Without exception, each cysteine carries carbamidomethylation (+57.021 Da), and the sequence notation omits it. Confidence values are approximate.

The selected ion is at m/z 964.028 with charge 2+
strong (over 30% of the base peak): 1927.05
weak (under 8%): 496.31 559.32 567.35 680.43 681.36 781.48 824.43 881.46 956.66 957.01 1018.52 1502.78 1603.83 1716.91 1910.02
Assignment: PLLTAAITQHGQHADVVR
Chance of being right: 99%
Runners-up: -
Modified residues: none | Intensity explained: 96% | Bonds covered: 11 of 17 | Protein: Armadillo repeat-containing protein 6 (Armc6, Q8BNU0) | Protein positions: 198-215 | Organism: Mus musculus | Neutral mass: 1926.041 Da | Peptide ends: one end was not made by the enzyme | Residues whose order the peaks leave open: P1-L2, Q12-H13, A14-R18
Fragment ions: 496.31 is b5, 559.32 is y5, 567.35 is b6, 680.43 is b7, 781.48 is b8, 824.43 is y7, 881.46 is y8, 1018.52 is y9, 1502.78 is y14, 1603.83 is y15, 1716.91 is y16, 1927.05 is p

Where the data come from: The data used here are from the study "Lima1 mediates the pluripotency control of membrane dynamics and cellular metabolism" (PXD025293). Sample source (organism): Mus musculus. The sample: treatment: proximity-dependent biotinylation of Lima1 interactors; extract: anti-biotin antibody enrichment of biotinylated peptides. The peptides result from digestion with trypsin. Tandem mass spectra were obtained on timsTOF Pro. These are deconvoluted peaks, so an ion of higher charge, the precursor included, can appear at its 1+ m/z.